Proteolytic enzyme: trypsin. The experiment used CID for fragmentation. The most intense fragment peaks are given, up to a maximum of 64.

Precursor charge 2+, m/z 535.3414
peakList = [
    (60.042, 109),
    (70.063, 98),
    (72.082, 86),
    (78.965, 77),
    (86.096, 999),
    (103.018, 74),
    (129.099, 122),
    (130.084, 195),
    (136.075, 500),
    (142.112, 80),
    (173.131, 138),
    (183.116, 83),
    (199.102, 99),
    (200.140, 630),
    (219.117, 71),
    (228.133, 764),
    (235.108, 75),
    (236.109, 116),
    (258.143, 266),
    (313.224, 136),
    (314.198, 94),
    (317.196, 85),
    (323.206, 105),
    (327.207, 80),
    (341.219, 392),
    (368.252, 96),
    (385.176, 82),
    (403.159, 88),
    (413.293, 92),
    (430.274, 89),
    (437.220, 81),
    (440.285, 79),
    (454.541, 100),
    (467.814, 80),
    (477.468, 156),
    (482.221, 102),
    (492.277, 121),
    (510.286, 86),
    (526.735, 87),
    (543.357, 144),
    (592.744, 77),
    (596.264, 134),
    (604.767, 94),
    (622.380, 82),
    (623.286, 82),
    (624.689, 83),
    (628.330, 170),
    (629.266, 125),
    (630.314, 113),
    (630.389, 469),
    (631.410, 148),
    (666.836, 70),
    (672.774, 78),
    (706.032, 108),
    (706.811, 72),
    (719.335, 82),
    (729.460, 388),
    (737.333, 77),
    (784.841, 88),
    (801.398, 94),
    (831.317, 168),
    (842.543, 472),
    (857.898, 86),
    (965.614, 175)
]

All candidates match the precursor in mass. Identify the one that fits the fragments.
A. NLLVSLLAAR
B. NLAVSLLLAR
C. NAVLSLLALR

The answer is NLLVSLLAAR, option A.

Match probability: 0.99
Matched peaks:
| m/z | ion |
|---|---|
| 72.08 | imm. V |
| 86.10 | imm. L/I |
| 200.14 | a2 |
| 228.13 | b2 |
| 313.22 | a3 |
| 317.20 | y3 |
| 323.21 | b3-H2O |
| 341.22 | b3 |
| 430.27 | y4 |
| 440.29 | b4 |
| 510.29 | b5-NH3 |
| 543.36 | y5 |
| 622.38 | b6-H2O |
| 630.39 | y6 |
| 729.46 | y7 |
| 842.54 | y8 |